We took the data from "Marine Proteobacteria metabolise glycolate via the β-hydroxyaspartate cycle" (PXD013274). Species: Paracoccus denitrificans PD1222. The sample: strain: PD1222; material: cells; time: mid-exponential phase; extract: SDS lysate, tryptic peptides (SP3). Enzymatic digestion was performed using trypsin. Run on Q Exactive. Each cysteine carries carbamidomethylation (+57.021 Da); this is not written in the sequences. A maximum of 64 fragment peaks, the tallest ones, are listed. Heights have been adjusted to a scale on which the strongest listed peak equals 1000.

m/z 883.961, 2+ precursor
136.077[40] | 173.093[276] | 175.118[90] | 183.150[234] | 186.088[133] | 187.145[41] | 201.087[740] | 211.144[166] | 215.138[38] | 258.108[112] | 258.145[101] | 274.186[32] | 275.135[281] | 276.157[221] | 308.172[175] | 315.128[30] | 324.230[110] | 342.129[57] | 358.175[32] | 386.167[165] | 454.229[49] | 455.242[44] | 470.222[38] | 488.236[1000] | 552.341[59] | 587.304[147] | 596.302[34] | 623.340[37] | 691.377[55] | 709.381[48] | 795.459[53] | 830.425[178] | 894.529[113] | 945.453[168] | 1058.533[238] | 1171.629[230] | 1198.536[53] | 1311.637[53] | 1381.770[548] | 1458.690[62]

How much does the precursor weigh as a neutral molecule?
Subtract 1.00728 from the m/z and multiply the result by 2: 1765.907 Da.

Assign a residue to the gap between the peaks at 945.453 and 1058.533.
The residue matching the gap of 113.080 is leucine or isoleucine (L/I), residue mass 113.084.

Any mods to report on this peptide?
No.

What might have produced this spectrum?
AEGQPILLDGSVVPDEK
Estimated confidence: 99%

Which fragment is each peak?
276.157: y2 +EK, 488.236: y4 +PD, 587.304: y5 +V, 830.425: y8 +GSV, 945.453: y9 +D, 1058.533: y10 +L, 1171.629: y11 +L, 1381.770: y13 +PI, 691.377: y13^2, 201.087: b2 +AE, 258.108: b3 +G, 386.167: b4 +Q, 596.302: b6 +PI, 709.381: b7 +L, 258.145: y2-H2O, 470.222: y4-H2O, 173.093: a2, 358.175: a4, 183.150: internal-PI-CO, 186.088: internal-GQ, 211.144: internal-PI, 315.128: internal-EGQ, 324.230: internal-PIL, 342.129: internal-PDE, 552.341: internal-PILLD

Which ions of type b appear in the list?
b2, b3, b4, b6 and b7.

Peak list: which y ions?
y2, y4, y5, y8, y9, y10, y11 and y13.